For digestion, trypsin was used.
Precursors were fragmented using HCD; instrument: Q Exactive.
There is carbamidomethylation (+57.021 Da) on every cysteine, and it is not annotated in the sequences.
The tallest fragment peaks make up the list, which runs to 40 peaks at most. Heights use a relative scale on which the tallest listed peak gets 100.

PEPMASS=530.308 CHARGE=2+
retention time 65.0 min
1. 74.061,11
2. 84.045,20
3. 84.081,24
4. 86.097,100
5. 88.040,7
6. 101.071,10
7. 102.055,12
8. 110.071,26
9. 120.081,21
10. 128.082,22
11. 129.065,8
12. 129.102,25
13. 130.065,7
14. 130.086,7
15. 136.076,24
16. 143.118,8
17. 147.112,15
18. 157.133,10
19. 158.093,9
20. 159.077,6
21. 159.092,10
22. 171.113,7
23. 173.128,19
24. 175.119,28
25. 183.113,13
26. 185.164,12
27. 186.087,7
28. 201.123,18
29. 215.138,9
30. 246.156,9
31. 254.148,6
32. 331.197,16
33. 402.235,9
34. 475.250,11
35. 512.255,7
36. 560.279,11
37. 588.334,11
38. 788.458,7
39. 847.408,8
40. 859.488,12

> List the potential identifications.
1. VTASLLGSPSK (99%)

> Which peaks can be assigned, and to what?
74.061 (imm(T)), 84.081 (imm(K-NH3)), 86.097 (imm(L/I)), 129.102 (y1-H2O), 130.086 (y1-NH3), 147.112 (y1), 173.128 (a2), 183.113 (b2-H2O), 201.123 (b2), 254.148 (b3-H2O), 331.197 (y3), 475.250 (y5), 588.334 (y6), 859.488 (y9)

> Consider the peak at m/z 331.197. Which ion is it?
Assignment for m/z 331.197: y3, i.e. the last 3 residues (PSK), charge 1+.

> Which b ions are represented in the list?
b2.

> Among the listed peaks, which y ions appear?
y1, y3, y5, y6 and y9.